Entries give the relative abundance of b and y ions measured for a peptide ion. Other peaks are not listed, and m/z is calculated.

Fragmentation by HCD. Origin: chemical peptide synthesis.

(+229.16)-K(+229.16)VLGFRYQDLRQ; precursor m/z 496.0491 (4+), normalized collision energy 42
| 147.076 | 13 | = y1
| 294.218 | 21 | = b1++
| 303.178 | 5 | = y2
| 343.752 | 23 | = b2++
| 387.262 | 10 | = b6+++
| 400.294 | 25 | = b3++
| 416.262 | 100 | = y3
| 428.805 | 44 | = b4++
| 441.616 | 2 | = b7+++
| 484.303 | 7 | = b8+++
| 502.339 | 14 | = b5++
| 522.645 | 71 | = b9+++
| 531.289 | 17 | = y4
| 560.340 | 10 | = b10+++
| 587.428 | 2 | = b1
| 591.804 | 3 | = y9++
| 648.346 | 3 | = y10++
| 659.347 | 8 | = y5
| 661.921 | 4 | = b7++
| 697.881 | 6 | = y11++
| 783.464 | 6 | = b9++
| 822.410 | 9 | = y6

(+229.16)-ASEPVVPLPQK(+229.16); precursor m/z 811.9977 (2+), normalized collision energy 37
| 301.207 | 23 | = b1
| 376.276 | 34 | = y1
| 388.239 | 20 | = b2
| 504.334 | 5 | = y2
| 505.334 | 3 | = y7++
| 517.282 | 57 | = b3
| 601.387 | 100 | = y3
| 614.335 | 14 | = b4
| 713.403 | 38 | = b5
| 811.524 | 43 | = y5
| 909.524 | 3 | = b7
| 910.592 | 6 | = y6
| 1022.608 | 5 | = b8
| 1106.714 | 5 | = y8

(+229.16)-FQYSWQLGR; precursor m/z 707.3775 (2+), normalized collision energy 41
| 175.119 | 85 | = y1
| 232.140 | 16 | = y2
| 345.224 | 15 | = y3
| 377.239 | 50 | = b1
| 505.297 | 88 | = b2
| 659.362 | 16 | = y5
| 668.361 | 45 | = b3
| 746.394 | 25 | = y6
| 755.393 | 100 | = b4
| 909.458 | 31 | = y7
| 941.472 | 32 | = b5
| 1037.516 | 32 | = y8
| 1069.530 | 22 | = b6
| 1239.636 | 12 | = b8

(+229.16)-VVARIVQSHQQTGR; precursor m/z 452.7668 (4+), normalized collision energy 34
| 175.119 | 44 | = y1
| 232.140 | 21 | = y2
| 328.226 | 15 | = b4++
| 329.239 | 12 | = b1
| 333.188 | 48 | = y3
| 363.686 | 15 | = y6++
| 384.768 | 8 | = b5++
| 407.254 | 8 | = b9+++
| 428.307 | 10 | = b2
| 434.303 | 25 | = b6++
| 449.940 | 27 | = b10+++
| 461.247 | 77 | = y4
| 492.626 | 8 | = b11+++
| 498.332 | 58 | = b7++
| 499.344 | 10 | = b3
| 526.309 | 8 | = b12+++
| 541.848 | 100 | = b8++
| 545.316 | 10 | = b13+++
| 589.305 | 71 | = y5
| 610.377 | 65 | = b9++
| 740.411 | 13 | = y13++

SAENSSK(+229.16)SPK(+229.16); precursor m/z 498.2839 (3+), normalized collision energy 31
| 159.076 | 46 | = b2
| 237.168 | 15 | = y2++
| 280.684 | 5 | = y3++
| 288.119 | 15 | = b3
| 376.276 | 23 | = y1
| 402.162 | 5 | = b4
| 459.313 | 29 | = y4++
| 467.246 | 4 | = b7++
| 473.328 | 100 | = y2
| 502.829 | 72 | = y5++
| 546.345 | 70 | = y6++
| 560.361 | 46 | = y3
| 603.366 | 87 | = y7++
| 667.888 | 61 | = y8++

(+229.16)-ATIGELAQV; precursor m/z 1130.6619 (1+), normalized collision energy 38
| 246.145 | 2 | = y2
| 301.207 | 42 | = b1
| 402.255 | 75 | = b2
| 515.339 | 27 | = b3
| 572.361 | 36 | = b4
| 701.403 | 100 | = b5
| 814.487 | 37 | = b6
| 885.524 | 18 | = b7
| 1013.583 | 4 | = b8

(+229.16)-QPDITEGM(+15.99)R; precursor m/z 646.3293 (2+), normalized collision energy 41
| 175.119 | 31 | = y1
| 358.229 | 100 | = b1
| 379.176 | 4 | = y3
| 455.282 | 1 | = b2
| 570.308 | 63 | = b3
| 683.393 | 20 | = b4
| 722.350 | 3 | = y6
| 784.440 | 14 | = b5
| 913.483 | 13 | = b6
| 934.430 | 3 | = y8
| 970.504 | 11 | = b7